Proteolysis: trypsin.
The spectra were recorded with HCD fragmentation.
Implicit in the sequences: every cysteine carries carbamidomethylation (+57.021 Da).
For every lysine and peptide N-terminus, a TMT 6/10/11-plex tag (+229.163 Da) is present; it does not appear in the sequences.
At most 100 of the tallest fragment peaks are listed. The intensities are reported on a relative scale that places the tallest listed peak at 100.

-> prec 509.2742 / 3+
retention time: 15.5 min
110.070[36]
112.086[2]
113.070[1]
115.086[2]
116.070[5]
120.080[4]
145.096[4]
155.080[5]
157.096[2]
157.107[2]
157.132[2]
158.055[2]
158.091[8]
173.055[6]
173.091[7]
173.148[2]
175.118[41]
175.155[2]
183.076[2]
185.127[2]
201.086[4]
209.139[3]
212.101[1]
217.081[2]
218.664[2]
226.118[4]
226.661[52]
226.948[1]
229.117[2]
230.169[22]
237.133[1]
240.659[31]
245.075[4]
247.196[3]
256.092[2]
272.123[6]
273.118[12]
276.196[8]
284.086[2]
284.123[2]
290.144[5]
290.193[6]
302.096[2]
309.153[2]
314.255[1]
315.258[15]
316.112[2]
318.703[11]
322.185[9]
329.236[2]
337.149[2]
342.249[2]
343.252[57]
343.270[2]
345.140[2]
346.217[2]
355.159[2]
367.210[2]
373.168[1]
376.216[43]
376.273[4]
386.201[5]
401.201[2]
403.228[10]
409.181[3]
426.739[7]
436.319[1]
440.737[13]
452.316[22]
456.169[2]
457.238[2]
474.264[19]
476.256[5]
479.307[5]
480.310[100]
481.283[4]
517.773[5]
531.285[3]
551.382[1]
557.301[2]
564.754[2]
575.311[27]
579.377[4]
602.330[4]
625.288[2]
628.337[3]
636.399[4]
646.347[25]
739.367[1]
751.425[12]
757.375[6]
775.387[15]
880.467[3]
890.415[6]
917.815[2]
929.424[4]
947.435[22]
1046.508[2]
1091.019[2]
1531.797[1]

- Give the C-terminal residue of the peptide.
  R (arginine).

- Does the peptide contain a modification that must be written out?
  No, none.

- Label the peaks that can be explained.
  110.070 [immonium H], 112.086 [immonium R-NH3], 145.096 [internal AT-CO], 155.080 [internal AT-H2O], 157.096 [internal VG], 157.107 [y1-H2O], 157.132 [internal AL-CO], 158.091 [y1-NH3], 173.055 [internal GD], 173.091 [internal AT], 175.118 [y1], 183.076 [internal EA-H2O], 185.127 [internal AL], 201.086 [internal EA], 209.139 [internal HV-CO], 217.081 [internal DE-CO], 229.117 [internal LD], 230.169 [tag ion], 237.133 [internal HV], 240.659 [b2++], 245.075 [internal DE], 272.123 [internal VGD], 273.118 [y2-NH3], 284.086 [internal GDE-H2O], 290.144 [y2], 290.193 [b3++], 302.096 [internal GDE], 315.258 [a1], 316.112 [internal DEA], 318.703 [b4++], 343.252 [b1], 367.210 [b5-H2O++], 373.168 [internal EATA], 376.216 [b5++], 386.201 [y3-NH3], 401.201 [internal TALD], 403.228 [y3], 409.181 [internal HVGD], 440.737 [b6++], 452.316 [a2], 457.238 [y4-NH3], 474.264 [y4], 476.256 [b7++], 480.310 [b2], 517.773 [b8-H2O++], 551.382 [a3], 557.301 [y5-H2O], 575.311 [y5], 579.377 [b3], 628.337 [y6-H2O], 636.399 [b4], 646.347 [y6], 751.425 [b5], 757.375 [y7-H2O], 775.387 [y7], 880.467 [b6], 890.415 [y8], 929.424 [y9-H2O], 947.435 [y9], 1046.508 [y10]

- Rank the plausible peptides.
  {"LHVGDEATALDR": "99%"}

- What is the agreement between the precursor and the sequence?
  Using the theoretical m/z of 509.2772, one obtains an error of -6.0 ppm.

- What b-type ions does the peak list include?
  b1, b2, b3, b4, b5, b6 and b7.

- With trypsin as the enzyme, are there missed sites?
  There are none.

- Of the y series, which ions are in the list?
  y1, y2, y3, y4, y5, y6, y7, y8, y9 and y10.